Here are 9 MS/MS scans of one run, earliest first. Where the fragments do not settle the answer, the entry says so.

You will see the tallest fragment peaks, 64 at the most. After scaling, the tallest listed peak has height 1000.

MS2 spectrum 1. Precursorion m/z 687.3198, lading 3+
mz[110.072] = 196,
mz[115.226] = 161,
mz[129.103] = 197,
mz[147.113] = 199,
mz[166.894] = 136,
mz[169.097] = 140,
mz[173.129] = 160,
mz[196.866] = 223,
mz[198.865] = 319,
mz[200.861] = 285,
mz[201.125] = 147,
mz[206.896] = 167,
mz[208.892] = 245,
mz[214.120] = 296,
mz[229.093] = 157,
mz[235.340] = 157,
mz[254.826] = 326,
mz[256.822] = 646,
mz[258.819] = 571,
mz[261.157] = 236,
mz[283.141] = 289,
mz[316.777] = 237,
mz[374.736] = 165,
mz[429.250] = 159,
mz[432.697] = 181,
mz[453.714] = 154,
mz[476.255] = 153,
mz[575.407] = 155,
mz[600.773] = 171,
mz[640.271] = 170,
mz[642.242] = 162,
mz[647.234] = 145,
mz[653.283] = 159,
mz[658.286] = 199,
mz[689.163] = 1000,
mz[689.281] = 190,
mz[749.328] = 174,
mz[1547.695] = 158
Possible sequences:
1. VNSLNNTN(deam)GGSNGTNHSQGGK isolated at M+2 (fair)
2. VNSLNNTNGGSN(deam)GTNHSQGGK isolated at M+2 (speculative)
Peak identities (best match): b2 = 214.120 | b3-H2O = 283.141 | y3 = 261.157 | y14^2 = 658.286 | y1 = 147.113 | y1-H2O = 129.103 | imm. H = 110.072 | y13^2 = 600.773

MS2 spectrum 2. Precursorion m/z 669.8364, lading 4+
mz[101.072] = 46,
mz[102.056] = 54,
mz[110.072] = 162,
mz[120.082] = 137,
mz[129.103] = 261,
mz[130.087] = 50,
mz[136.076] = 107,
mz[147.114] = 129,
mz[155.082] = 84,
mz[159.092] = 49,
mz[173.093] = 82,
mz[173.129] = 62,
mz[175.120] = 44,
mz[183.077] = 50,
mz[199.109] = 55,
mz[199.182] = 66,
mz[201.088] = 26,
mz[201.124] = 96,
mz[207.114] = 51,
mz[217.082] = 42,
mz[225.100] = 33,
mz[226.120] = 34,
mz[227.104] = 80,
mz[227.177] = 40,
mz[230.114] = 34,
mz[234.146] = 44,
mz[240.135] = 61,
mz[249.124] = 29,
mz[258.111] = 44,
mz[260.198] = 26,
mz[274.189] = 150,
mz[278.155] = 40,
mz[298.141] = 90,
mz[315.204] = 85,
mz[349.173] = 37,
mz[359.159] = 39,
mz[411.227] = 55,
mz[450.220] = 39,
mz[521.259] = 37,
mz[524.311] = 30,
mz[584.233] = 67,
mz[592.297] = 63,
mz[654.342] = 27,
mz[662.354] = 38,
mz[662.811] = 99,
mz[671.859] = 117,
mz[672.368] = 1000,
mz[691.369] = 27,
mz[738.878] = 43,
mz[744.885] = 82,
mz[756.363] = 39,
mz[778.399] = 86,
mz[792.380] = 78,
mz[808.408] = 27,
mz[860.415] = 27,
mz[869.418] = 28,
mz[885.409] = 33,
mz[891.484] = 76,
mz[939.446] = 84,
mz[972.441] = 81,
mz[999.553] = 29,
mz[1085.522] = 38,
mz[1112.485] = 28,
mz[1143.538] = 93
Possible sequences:
1. EATDNAILKDDPEDQKLSVAATSDK isolated at M+2 (good)
Peak identities: y1-H2O = 129.103 | y1 = 147.114 | y8 = 778.399 | y14^2 = 744.885 | a2 = 173.093 | y9 = 891.484 | b6-H2O = 584.233 | y6 = 592.297 | a1 = 102.056 | y1-NH3 = 130.087 | b2-H2O = 183.077 | imm. Q = 101.072 | y4 = 450.220 | y3 = 349.173 | y5 = 521.259 | y7 = 691.369 | b2 = 201.088

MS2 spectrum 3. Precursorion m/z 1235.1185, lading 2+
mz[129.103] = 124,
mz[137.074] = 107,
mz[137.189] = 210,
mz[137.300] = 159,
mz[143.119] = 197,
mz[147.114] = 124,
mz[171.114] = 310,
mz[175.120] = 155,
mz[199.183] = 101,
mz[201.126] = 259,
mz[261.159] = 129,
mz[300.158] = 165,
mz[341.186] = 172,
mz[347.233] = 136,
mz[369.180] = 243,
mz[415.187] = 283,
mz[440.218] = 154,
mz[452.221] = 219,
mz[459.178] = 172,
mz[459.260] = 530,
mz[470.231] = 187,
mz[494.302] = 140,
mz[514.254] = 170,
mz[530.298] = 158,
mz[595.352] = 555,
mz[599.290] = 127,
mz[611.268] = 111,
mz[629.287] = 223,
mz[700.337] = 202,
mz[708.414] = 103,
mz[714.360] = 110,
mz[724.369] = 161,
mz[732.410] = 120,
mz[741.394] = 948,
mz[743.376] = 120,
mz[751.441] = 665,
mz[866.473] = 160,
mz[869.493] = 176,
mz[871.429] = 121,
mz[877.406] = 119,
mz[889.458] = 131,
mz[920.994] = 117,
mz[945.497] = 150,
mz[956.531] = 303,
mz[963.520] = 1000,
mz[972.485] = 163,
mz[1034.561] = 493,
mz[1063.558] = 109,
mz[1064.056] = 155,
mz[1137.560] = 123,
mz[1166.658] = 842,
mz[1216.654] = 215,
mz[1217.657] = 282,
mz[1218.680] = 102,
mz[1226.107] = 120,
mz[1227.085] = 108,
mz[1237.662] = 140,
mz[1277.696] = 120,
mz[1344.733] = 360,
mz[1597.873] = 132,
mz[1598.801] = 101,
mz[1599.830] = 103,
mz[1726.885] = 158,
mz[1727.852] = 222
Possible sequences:
1. GIEDVDIEDSTQPISKPNAPTNK isolated at M+1 (firm)
Peak identities: y7 = 741.394 | y11 = 1166.658 | y4 = 459.260 | b2 = 171.114 | y9 = 956.531 | b4 = 415.187 | b6 = 629.287 | b16 = 1727.852 | a2 = 143.119 | y8 = 869.493 | internal EDVD = 459.178 | b5 = 514.254 | b3 = 300.158 | y7-NH3 = 724.369 | y5 = 530.298 | y16 = 1726.885 | y2 = 261.159 | y1 = 147.114 | y1-H2O = 129.103 | p-NH3^2 = 1226.107 | y12-NH3 = 1277.696 | b6-H2O = 611.268

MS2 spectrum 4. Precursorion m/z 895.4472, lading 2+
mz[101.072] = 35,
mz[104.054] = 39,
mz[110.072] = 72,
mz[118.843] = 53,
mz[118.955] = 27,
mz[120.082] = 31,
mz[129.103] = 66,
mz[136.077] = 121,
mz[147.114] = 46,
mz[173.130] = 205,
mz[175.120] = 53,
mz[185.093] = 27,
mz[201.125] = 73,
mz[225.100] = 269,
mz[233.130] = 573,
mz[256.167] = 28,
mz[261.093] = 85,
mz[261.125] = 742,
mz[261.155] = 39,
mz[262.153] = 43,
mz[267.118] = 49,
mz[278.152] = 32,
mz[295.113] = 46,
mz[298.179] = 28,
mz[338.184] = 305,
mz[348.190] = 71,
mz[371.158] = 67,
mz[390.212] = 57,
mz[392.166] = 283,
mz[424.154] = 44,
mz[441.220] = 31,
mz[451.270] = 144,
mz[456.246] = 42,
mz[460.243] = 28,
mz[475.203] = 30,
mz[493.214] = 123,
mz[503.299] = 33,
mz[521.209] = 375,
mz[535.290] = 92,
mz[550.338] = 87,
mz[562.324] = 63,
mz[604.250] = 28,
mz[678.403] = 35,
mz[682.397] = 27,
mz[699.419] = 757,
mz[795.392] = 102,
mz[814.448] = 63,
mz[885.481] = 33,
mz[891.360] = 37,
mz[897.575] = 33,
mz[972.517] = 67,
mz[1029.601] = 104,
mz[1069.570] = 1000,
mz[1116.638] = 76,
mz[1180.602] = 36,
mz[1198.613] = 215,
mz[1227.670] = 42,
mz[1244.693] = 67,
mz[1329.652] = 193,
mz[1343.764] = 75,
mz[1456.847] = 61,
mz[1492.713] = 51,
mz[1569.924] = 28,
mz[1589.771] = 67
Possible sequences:
1. TVPYMEPSADPVLQSR (firm)
Peak identities: y10 = 1069.570 | y6 = 699.419 | internal PY = 261.125 | internal PY-CO = 233.130 | internal PYME = 521.209 | internal PYM = 392.166 | y11 = 1198.613 | a2 = 173.130 | y12 = 1329.652 | imm. Y = 136.077 | y14^2 = 795.392 | y10^2 = 535.290 | internal ME = 261.093 | b2 = 201.125 | y9 = 972.517 | y14 = 1589.771 | internal PSAD = 371.158 | y7 = 814.448 | y3 = 390.212 | y1 = 175.120 | y13 = 1492.713 | internal YM-CO = 267.118 | internal YM = 295.113 | internal YME = 424.154 | y2 = 262.153 | imm. M = 104.054 | y11-H2O = 1180.602 | imm. Q = 101.072 | y8 = 885.481 | y4 = 503.299 | b3 = 298.179 | internal PS = 185.093 | y6-NH3 = 682.397

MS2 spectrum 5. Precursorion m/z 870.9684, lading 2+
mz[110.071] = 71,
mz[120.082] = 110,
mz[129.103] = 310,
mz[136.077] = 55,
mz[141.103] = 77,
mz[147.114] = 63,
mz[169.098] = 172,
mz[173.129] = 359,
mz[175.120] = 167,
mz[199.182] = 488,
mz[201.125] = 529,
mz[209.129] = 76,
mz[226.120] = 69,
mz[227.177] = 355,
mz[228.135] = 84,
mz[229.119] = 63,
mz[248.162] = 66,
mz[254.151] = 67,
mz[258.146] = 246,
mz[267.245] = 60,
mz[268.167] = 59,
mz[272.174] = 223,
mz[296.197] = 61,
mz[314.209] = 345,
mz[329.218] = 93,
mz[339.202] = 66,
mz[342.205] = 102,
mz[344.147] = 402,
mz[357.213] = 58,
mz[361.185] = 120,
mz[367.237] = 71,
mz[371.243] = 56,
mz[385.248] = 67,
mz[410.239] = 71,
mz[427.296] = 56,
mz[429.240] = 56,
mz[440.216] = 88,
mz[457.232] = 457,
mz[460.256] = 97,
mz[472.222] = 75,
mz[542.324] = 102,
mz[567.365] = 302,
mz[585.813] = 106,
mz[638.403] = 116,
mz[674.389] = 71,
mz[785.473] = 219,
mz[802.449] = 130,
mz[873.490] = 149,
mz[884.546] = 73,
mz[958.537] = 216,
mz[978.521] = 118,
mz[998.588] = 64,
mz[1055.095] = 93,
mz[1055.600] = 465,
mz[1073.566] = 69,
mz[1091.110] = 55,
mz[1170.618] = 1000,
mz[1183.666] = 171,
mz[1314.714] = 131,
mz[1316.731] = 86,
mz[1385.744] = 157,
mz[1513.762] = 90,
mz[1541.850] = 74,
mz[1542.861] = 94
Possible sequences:
1. LIDDLPDGVQTIVGER isolated at M+1 (firm)
Peak identities: y11 = 1170.618 | a2 = 199.182 | b4 = 457.232 | internal IDD = 344.147 | b2 = 227.177 | a3 = 314.209 | y9 = 958.537 | y1 = 175.120 | y7 = 802.449 | y3 = 361.185 | y11^2 = 585.813 | b3 = 342.205 | y4 = 460.256 | y14 = 1513.762 | y6 = 674.389 | y10 = 1073.566 | a4 = 429.240

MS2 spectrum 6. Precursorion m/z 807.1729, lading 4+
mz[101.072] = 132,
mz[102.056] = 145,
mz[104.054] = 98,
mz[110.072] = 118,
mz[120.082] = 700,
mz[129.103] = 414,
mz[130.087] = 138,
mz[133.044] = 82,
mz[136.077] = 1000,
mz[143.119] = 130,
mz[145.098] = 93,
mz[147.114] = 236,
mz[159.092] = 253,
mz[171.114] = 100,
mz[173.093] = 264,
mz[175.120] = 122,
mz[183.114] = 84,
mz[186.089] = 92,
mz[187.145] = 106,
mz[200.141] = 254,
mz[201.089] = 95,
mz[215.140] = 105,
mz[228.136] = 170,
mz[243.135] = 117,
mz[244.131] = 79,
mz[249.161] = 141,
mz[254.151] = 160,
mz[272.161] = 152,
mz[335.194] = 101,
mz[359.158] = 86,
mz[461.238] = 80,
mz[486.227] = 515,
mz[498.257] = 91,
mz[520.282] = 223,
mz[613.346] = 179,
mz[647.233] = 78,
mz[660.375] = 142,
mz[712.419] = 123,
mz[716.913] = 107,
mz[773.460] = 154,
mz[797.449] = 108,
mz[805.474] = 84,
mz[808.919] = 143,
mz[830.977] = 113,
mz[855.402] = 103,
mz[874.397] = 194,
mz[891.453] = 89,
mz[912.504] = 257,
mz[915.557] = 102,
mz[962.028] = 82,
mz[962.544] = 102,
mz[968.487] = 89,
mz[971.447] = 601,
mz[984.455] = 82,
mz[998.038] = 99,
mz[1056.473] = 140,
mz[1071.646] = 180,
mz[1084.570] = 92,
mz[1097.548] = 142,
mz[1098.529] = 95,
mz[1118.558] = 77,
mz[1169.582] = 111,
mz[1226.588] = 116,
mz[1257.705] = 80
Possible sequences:
1. LEKLDDELC(cam)NAVYDLIGGRPQHITQVAR isolated at M+2 (fair)
2. LEKLDDELC(cam)N(deam)AVYDLIGGRPQHITQVAR isolated at M+1 (speculative)
The 1 Da shift has two readings: isotope or deamidation.
Peak identities (best match): imm. Y = 136.077 | y16^2 = 912.504 | internal IGG = 228.136 | y14^2 = 773.460 | imm. E = 102.056 | y12^2 = 660.375 | imm. Q = 101.072 | y1 = 175.120 | imm. H = 110.072 | b2 = 243.135 | y15^2 = 830.977 | y13^2 = 716.913 | a2 = 215.140 | b9-H2O = 1098.529 | imm. C(cam) = 133.044 | y17^2 = 962.028

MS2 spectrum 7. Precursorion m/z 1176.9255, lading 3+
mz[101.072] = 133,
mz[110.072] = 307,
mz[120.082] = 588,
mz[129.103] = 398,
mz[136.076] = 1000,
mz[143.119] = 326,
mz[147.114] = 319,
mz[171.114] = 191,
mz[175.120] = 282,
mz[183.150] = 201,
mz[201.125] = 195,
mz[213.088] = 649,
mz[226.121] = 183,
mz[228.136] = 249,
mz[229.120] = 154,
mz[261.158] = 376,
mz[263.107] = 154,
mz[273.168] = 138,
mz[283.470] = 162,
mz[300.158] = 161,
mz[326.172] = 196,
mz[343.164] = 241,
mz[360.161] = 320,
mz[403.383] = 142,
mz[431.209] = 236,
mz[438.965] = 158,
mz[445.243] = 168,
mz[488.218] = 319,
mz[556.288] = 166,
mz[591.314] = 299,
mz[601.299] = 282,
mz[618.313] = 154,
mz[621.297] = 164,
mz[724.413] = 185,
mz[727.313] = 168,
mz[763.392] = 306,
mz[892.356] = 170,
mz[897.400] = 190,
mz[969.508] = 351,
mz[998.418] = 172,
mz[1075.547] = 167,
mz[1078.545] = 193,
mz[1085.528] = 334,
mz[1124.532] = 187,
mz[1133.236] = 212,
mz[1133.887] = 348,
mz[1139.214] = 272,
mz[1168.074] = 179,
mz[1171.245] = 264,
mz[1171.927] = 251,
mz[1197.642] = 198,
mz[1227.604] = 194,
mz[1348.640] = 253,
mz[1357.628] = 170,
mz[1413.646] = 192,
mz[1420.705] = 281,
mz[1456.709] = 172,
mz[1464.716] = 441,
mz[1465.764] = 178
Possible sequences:
1. IPDFQSGTLDSLVQESEELN(deam)KIDHQLGSSVNK (tentative)
2. IPDFQSGTLDSLVQESEELNKIDHQLGSSVNK isolated at M+1 (speculative)
3. IPDFQSGTLDSLVQ(deam)ESEELNKIDHQLGSSVNK (speculative)
The 1 Da shift has two readings: isotope or deamidation.
Peak identities (best match): imm. F = 120.082 | y27^2 = 1464.716 | y1-H2O = 129.103 | y2 = 261.158 | y9 = 969.508 | internal PDFQ = 488.218 | y1 = 147.114 | imm. H = 110.072 | y6 = 591.314 | b5 = 601.299 | p-NH3^3 = 1171.245 | a2 = 183.150 | y11 = 1197.642 | b3 = 326.172 | y19^2 = 1078.545 | imm. Q = 101.072

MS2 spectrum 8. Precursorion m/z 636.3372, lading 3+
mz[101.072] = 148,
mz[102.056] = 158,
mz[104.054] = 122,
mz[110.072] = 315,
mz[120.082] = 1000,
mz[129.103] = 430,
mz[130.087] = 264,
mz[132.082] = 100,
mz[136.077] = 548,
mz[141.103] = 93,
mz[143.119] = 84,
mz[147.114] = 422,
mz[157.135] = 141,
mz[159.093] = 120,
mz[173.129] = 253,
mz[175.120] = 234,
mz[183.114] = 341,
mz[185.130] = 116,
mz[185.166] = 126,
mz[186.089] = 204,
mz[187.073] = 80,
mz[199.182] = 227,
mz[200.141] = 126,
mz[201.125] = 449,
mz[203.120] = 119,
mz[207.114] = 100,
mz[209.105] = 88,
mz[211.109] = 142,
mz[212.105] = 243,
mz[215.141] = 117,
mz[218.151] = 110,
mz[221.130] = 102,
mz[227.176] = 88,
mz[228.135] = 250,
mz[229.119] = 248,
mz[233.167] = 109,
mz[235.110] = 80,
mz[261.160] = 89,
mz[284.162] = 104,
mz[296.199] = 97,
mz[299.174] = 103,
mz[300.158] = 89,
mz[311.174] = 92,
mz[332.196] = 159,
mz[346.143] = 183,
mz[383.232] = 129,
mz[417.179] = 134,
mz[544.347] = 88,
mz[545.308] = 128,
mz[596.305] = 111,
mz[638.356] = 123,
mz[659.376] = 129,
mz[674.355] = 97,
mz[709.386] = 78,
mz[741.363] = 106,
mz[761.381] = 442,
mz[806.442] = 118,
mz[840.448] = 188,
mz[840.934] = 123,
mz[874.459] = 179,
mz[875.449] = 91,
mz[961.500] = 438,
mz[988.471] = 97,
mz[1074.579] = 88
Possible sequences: unknown

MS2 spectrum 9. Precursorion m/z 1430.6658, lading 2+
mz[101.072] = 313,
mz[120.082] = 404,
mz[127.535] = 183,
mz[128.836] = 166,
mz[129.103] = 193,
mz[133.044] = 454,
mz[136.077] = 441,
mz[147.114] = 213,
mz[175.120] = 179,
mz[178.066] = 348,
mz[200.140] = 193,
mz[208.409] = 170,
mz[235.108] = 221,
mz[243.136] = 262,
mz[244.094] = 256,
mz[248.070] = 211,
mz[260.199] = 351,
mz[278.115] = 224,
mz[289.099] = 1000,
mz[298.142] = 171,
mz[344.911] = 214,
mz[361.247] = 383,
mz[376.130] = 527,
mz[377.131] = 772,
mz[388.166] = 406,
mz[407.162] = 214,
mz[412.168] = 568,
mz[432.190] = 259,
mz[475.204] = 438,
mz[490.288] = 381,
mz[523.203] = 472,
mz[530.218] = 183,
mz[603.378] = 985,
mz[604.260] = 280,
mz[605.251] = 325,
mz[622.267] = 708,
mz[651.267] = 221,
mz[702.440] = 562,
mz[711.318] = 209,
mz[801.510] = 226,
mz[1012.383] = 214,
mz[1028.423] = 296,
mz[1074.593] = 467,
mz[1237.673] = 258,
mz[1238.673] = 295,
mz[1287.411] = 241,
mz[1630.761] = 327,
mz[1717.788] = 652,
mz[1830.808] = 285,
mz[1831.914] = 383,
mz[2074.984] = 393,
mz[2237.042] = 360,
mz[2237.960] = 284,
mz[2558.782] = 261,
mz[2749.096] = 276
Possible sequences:
1. FSC(cam)QVYNELSDYDYASDVVLETLK isolated at M+2 (firm)
Peak identities: internal C(cam)Q = 289.099 | y5 = 603.378 | b3-H2O = 377.131 | b5 = 622.267 | y15 = 1717.788 | y6 = 702.440 | internal SC(cam)Q = 376.130 | b4 = 523.203 | y10 = 1074.593 | imm. C(cam) = 133.044 | imm. Y = 136.077 | internal C(cam)QV = 388.166 | imm. F = 120.082 | y3 = 361.247 | y4 = 490.288 | y19 = 2237.042 | y2 = 260.199 | y14 = 1630.761 | imm. Q = 101.072 | b8 = 1028.423 | y11 iso1 = 1238.673 | b19-H2O = 2237.960 | b5-H2O = 604.260 | internal EL = 243.136 | y11 = 1237.673 | internal NE = 244.094 | y7 = 801.510 | internal YN = 278.115 | b2 = 235.108 | y1 = 147.114 | internal SC(cam) = 248.070 | y1-H2O = 129.103

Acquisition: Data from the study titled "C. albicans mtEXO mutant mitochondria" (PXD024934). Organism: Candida albicans. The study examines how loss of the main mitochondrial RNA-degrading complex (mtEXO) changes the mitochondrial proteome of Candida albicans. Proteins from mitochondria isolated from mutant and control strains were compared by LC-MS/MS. The sample: material: isolated mitochondria; extract: FASP trypsin digest. Proteins were cut into peptides with trypsin. Peptides were fragmented with HCD and the spectra were recorded on LTQ Orbitrap Elite.